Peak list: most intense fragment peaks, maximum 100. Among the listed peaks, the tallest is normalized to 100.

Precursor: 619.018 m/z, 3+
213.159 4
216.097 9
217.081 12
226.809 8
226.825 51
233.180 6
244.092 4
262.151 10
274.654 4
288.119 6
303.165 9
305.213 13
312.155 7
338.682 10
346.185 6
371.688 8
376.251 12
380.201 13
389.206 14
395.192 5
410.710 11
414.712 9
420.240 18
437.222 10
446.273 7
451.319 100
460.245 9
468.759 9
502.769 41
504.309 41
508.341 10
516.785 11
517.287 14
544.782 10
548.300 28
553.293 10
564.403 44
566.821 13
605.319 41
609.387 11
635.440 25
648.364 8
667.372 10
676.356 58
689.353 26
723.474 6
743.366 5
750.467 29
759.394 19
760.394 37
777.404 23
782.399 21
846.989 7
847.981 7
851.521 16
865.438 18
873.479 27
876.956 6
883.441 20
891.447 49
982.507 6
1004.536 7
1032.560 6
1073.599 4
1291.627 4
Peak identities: y1+ +K[TMTpro] 451.32 | y2+ +L 564.40 | y3+ +A 635.44 | y4+ +D 750.47 | y5+ +T 851.52 | b1+ +[TMTpro]-D 420.24 | b2+ +Q 548.30 | b3+ +G 605.32 | b4+ +A 676.36 | b5+ +T 777.40 | b6+ +N 891.45 | b7+ +L 1004.54 | b5-H2O+ 759.39 | a4+ 648.36 | int(TN) 216.10 | int(TD) 217.08 | int(TDA) 288.12 | intact tag 305.21
Putative peptide: [TMTpro]-DQGATNLTDALK[TMTpro]
Probability: 99%
Formula: C67[13C]14H137N17[15N]4O27; Bonds covered: 11 of 11; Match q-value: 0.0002; Precursor neutral mass: 1854.032 Da; Stretches of unproven order: none

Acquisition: The peptides come from proteins digested with trypsin. Spectra from Orbitrap Fusion Lumos.